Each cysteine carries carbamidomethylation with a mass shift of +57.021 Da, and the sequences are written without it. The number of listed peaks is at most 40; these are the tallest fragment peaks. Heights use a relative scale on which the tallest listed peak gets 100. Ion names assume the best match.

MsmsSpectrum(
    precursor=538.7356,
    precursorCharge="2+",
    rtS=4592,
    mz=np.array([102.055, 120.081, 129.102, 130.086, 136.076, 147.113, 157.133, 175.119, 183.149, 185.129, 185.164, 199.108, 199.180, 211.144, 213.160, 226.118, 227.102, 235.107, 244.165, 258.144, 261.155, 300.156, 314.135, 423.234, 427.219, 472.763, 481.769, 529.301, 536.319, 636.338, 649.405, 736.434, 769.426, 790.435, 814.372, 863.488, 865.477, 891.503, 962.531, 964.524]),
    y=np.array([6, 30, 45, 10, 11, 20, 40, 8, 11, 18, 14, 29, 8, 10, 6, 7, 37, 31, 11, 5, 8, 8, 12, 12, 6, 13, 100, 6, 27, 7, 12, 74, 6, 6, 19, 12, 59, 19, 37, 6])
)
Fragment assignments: 147.113 (y(1)), 814.372 (y(7)), 129.102 (y(1)-H2O), 130.086 (y(1)-NH3), 235.107 (a(2)), 120.081 (imm F)
Call: DFGSFDNFK
Est. probability: 90%
Also possible: none close
Formula: C50H65N11O16 | Theoretical neutral mass: 1075.4611 Da | Precursor error: -4.1 ppm | Backbone bonds with an ion: 2 of 8 | Precursor neutral mass: 1075.457 Da | Order not shown by the fragments: D1-F2, G3-F8
Probable co-eluting peptide: IPESIITFR/2 at m/z 538.31, with 175.119 (y(1)), 211.144 (b(2)), 423.234 (y(3)), 427.219 (b(4)), 536.319 (y(4)), 649.405 (y(5)), 736.434 (y(6)), 865.477 (y(7)), 962.531 (y(8))

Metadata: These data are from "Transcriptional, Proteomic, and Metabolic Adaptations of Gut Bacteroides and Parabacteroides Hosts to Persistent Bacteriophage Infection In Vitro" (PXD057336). Cleavage enzyme: trypsin. Tandem mass spectra were obtained on Orbitrap Exploris 480 by means of HCD fragmentation.